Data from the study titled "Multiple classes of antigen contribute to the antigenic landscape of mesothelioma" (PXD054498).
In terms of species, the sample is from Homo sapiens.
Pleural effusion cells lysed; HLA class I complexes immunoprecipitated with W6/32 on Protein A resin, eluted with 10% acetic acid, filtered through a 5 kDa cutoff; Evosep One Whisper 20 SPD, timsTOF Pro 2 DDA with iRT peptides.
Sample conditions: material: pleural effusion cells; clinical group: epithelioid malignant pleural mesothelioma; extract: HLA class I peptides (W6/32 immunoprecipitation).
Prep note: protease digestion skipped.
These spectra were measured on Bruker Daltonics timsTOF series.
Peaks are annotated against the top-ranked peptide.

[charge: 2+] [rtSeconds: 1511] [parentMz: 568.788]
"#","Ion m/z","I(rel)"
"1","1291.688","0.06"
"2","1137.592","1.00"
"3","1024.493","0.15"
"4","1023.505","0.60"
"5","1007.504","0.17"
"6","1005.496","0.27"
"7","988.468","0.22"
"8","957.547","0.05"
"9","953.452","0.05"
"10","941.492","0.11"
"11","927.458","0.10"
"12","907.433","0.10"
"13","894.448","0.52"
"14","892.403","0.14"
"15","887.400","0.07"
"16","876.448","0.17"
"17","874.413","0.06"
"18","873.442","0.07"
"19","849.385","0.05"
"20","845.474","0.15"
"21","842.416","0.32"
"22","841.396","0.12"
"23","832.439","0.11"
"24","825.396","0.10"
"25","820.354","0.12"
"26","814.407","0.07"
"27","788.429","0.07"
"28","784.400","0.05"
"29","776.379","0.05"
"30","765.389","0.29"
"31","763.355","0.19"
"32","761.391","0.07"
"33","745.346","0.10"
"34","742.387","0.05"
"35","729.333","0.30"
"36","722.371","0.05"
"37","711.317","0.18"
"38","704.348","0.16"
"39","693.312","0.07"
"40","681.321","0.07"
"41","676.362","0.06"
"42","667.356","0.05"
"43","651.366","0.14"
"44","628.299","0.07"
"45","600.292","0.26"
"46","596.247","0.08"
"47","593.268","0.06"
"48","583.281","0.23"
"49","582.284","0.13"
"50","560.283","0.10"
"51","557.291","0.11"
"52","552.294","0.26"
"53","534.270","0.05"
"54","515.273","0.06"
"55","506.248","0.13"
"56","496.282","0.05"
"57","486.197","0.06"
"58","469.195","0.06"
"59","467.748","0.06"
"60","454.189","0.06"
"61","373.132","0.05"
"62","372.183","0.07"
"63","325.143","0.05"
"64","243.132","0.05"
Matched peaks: 243.132 [b2], 372.183 [b3], 373.132 [int. EEN], 469.195 [b4-NH3], 486.197 [b4], 534.270 [y4-H2O], 552.294 [y4], 560.283 [precursor-NH3 2+], 651.366 [y5], 765.389 [y6], 825.396 [b7-NH3], 842.416 [b7], 876.448 [y7-H2O], 894.448 [y7], 988.468 [b8-NH3], 1005.496 [b8], 1023.505 [y8], 1024.493 [y8 iso1]
Assignment: IEENVKEYL - 0.99
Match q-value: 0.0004 | Source protein: Enolase-phosphatase E1 (ENOPH1, Q9UHY7) | Protein positions: 35-43 | Taxon: Homo sapiens | Observed mass: 1135.561 Da | Residues whose order the peaks leave open: K6-E7